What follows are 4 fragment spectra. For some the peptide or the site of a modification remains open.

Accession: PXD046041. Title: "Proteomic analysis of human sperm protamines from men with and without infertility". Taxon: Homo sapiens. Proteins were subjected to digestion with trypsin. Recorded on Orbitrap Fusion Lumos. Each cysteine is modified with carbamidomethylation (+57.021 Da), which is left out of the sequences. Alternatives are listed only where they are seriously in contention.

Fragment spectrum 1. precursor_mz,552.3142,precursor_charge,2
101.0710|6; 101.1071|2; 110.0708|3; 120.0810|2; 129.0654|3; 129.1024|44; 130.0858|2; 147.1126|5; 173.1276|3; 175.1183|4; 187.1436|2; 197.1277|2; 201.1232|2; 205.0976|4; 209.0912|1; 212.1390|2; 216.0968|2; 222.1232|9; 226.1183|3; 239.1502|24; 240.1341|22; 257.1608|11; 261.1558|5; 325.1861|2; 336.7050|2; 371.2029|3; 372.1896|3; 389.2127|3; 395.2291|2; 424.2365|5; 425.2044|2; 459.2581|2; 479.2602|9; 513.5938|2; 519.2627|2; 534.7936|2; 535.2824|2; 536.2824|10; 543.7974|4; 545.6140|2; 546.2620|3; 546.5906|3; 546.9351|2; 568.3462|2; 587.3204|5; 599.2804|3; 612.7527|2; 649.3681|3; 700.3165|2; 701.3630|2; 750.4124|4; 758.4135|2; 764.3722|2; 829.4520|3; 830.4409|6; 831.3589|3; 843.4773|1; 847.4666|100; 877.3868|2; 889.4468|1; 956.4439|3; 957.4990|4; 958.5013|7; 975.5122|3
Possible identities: {"KQPTIFQNK": "99%"}
Bond coverage: 7 of 8
Annotation:
Imm-Q	101.0710
a1	101.1071
Imm-F	120.0810
y1-H2O	129.1024
y1-NH3	130.0858
y1	147.1126
internal QP	226.1183
b2-H2O	239.1502
b2-NH3	240.1341
b2	257.1608
y2	261.1558
y5(2+)	325.1861
y3-H2O	371.2029
y3-NH3	372.1896
y3	389.2127
y7(2+)	424.2365
internal PTIF	459.2581
b8(2+)	479.2602
y4	536.2824
precursor-NH3(2+)	543.7974
b5	568.3462
internal PTIFQ	587.3204
y5	649.3681
internal PTIFQN	701.3630
y6	750.4124
y7-H2O	829.4520
y7-NH3	830.4409
b7	843.4773
y7	847.4666
y8-NH3	958.5013

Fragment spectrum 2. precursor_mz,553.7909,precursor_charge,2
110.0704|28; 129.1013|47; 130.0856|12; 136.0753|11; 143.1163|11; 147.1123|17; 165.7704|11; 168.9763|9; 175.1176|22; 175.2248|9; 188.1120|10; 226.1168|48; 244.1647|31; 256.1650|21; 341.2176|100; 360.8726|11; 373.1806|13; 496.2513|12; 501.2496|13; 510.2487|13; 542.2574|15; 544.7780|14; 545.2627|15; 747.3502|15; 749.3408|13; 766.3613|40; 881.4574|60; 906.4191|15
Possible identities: {"PQFQQHPPK": "99%"}
Bond coverage: 6 of 8
Annotation:
Imm-H	110.0704
y1-H2O	129.1013
y1-NH3	130.0856
y1	147.1123
b2	226.1168
y2	244.1647
y3	341.2176
b3	373.1806
b4	501.2496
precursor-H2O(2+)	544.7780
b6-NH3	749.3408
b6	766.3613
y7	881.4574

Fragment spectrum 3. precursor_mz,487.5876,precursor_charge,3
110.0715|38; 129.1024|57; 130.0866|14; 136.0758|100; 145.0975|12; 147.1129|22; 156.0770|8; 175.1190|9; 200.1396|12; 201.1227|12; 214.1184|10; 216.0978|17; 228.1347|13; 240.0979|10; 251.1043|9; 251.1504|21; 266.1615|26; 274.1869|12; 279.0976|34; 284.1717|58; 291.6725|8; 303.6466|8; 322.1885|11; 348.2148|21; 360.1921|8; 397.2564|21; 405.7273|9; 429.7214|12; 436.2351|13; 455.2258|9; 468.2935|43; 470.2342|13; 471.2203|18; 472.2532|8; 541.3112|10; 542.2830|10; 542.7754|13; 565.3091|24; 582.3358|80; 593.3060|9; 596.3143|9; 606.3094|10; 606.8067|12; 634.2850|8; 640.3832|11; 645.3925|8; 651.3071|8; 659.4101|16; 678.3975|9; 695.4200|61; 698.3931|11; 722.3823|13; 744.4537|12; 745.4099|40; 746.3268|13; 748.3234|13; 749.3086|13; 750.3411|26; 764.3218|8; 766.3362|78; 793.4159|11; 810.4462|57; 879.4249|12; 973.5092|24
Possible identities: no reliable match

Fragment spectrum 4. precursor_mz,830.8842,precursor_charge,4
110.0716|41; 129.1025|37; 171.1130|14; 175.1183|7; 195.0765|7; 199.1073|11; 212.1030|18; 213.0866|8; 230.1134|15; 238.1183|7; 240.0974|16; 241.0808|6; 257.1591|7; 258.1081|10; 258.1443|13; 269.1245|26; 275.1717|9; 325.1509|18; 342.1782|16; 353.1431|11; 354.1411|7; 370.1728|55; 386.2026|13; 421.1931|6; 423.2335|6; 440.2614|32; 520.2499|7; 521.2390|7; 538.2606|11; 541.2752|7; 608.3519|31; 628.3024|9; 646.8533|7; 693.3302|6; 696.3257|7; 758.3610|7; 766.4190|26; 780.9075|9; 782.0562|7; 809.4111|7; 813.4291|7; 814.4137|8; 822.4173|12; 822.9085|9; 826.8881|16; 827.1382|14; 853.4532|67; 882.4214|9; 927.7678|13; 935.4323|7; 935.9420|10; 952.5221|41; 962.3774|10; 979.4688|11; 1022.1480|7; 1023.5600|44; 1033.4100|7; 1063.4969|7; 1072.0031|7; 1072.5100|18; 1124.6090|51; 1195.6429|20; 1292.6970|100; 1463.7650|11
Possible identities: {"QEPWHGENAKGESGQSTN(+0.98)REQDLLSHEQK": "35%", "QEPWHGENAKGESGQSTNREQ(+0.98)DLLSHEQK": "25%", "QEPWHGENAKGESGQ(+0.98)STNREQDLLSHEQK": "20%", "QEPWHGEN(+0.98)AKGESGQSTNREQDLLSHEQK": "5%"}
Localization is not certain.
Annotation under the best match:
Imm-H	110.0716
y1-H2O	129.1025
a2	230.1134
b2-H2O	240.0974
b2-NH3	241.0808
y2-H2O	257.1591
b2	258.1081
y2-NH3	258.1443
y2	275.1717
y3-H2O	386.2026
y4	541.2752
y5	628.3024
y18(3+)	696.3257
y16(2+)	935.9420
y17(2+)	979.4688
y19-H2O(2+)	1063.4969
y19(2+)	1072.5100